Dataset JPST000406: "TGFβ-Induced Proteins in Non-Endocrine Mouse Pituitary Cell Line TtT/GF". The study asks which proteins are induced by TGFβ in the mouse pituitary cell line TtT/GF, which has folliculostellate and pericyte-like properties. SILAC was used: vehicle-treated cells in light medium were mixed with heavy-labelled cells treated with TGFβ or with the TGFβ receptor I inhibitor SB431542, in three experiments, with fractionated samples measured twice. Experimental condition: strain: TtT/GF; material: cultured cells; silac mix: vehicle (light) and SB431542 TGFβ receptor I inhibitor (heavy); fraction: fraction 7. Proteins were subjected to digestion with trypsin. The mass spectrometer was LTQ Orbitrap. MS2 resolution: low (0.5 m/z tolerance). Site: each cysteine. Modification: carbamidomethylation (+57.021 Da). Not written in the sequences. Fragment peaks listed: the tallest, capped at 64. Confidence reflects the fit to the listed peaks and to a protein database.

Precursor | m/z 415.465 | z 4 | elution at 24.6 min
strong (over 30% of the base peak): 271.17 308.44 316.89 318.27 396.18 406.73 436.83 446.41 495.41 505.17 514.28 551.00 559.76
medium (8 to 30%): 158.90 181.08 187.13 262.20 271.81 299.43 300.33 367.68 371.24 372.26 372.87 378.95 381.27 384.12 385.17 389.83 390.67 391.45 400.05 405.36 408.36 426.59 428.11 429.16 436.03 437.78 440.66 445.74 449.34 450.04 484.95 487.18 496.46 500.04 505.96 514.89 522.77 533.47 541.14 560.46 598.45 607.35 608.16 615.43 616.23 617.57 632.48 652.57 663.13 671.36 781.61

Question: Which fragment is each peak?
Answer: 181.08 -> y1 +R[Label:13C(6)], 318.27 -> y2 +H, 446.41 -> y3 +Q, 632.48 -> y4 +W, 316.89 -> y4(2+), 445.74 -> y6(2+) +EE, 495.41 -> y7(2+) +V, 559.76 -> y8(2+) +E, 617.57 -> y9(2+) +D, 271.17 -> b4(2+), 450.04 -> b7(2+) +EVE, 514.28 -> b8(2+) +E, 607.35 -> b9(2+) +W, 671.36 -> b10(2+) +Q, 408.36 -> b3-H2O

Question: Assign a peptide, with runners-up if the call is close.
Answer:
1. R[Label:13C(6)]K[Label:13C(6)]EDEVEEWQHR[Label:13C(6)]: 0.99

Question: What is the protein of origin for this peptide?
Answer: Ezrin (Ezr, P26040), residues 437 to 448.

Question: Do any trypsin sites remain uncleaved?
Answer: Missed sites: 0.